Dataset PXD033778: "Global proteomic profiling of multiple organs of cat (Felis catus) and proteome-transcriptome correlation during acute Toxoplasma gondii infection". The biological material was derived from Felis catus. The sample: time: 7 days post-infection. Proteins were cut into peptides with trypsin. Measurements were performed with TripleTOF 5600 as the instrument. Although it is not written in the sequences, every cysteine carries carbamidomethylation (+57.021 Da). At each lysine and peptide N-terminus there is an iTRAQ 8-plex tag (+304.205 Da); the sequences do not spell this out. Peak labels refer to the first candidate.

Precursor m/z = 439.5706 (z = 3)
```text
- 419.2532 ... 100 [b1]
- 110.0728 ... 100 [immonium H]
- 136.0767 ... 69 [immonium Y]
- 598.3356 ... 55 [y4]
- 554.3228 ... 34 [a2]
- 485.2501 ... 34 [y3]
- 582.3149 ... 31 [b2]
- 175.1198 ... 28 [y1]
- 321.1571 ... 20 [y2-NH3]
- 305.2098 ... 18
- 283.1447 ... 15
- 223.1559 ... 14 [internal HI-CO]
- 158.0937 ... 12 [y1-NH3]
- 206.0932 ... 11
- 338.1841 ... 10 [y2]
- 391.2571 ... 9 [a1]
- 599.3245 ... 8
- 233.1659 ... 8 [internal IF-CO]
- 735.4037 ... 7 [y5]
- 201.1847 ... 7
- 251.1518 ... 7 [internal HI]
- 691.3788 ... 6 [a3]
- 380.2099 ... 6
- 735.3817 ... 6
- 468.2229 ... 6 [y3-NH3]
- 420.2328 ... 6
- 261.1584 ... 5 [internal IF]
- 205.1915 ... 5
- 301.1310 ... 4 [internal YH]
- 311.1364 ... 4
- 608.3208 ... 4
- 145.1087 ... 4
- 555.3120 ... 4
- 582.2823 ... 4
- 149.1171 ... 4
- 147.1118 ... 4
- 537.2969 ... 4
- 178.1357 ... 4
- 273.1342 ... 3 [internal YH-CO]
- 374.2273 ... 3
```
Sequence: NYHIFYR
Assignment confidence: 0.99
Modifications: only the fixed ones | Chemical formula: C56[13C]7H89N16[15N]O14 | Protein's organism: Felis catus